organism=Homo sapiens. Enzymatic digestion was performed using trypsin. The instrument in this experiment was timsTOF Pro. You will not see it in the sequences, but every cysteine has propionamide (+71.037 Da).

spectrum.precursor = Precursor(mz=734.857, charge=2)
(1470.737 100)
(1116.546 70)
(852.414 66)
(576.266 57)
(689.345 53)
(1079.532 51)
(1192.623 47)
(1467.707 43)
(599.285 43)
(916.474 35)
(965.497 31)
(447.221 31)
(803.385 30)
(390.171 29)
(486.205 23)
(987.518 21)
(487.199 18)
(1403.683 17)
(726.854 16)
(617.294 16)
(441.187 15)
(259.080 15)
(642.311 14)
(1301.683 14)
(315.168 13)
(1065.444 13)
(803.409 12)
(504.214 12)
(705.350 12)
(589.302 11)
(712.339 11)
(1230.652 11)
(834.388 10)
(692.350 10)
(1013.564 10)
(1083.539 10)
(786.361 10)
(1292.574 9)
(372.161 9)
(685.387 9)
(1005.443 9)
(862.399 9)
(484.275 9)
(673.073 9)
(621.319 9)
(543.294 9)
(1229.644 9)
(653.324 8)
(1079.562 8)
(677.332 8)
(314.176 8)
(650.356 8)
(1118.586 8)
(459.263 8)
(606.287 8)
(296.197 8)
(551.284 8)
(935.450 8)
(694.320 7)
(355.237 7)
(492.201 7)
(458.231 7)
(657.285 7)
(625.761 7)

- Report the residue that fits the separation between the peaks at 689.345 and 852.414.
  The gap comes to 163.069. The residue that fits is tyrosine (Y), residue mass 163.063.

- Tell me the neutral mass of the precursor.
  1467.699 Da, where the mass equals 2 times (m/z − 1.00728).

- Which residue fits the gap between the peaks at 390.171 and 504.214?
  It works out to 114.043, which fits asparagine (N) (residue mass 114.043).

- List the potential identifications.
  EM(ox)LNLYIENEGK (confidence 0.99)

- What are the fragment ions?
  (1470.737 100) ?
(1116.546 70) ?
(852.414 66) y(7)
(576.266 57) y(5)
(689.345 53) y(6)
(1079.532 51) y(9)
(1192.623 47) y(10)
(1467.707 43) ?
(599.285 43) b(5)-H2O
(916.474 35) ?
(965.497 31) y(8)
(447.221 31) y(4)
(803.385 30) ?
(390.171 29) b(3)
(486.205 23) b(4)-H2O
(987.518 21) ?
(487.199 18) ?
(1403.683 17) ?
(726.854 16) ?
(617.294 16) b(5)
(441.187 15) ?
(259.080 15) b(2)-H2O
(642.311 14) ?
(1301.683 14) ?
(315.168 13) y(3)-H2O
(1065.444 13) ?
(803.409 12) ?
(504.214 12) b(4)
(705.350 12) ?
(589.302 11) a(5)
(712.339 11) ?
(1230.652 11) ?
(834.388 10) y(7)-H2O
(692.350 10) ?
(1013.564 10) ?
(1083.539 10) ?
(786.361 10) ?
(1292.574 9) ?
(372.161 9) b(3)-H2O
(685.387 9) ?
(1005.443 9) ?
(862.399 9) ?
(484.275 9) ?
(673.073 9) ?
(621.319 9) ?
(543.294 9) ?
(1229.644 9) ?
(653.324 8) ?
(1079.562 8) ?
(677.332 8) ?
(314.176 8) ?
(650.356 8) ?
(1118.586 8) ?
(459.263 8) ?
(606.287 8) ?
(296.197 8) ?
(551.284 8) ?
(935.450 8) ?
(694.320 7) ?
(355.237 7) ?
(492.201 7) ?
(458.231 7) ?
(657.285 7) ?
(625.761 7) ?

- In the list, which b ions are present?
  b3, b4 and b5.

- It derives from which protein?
  Heat shock 70 kDa protein 4 (HSPA4, P34932), residues 592 to 603.

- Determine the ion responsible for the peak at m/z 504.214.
  m/z 504.214 is assigned as b(4), that is, the first 4 residues (EMLN), charge 1+.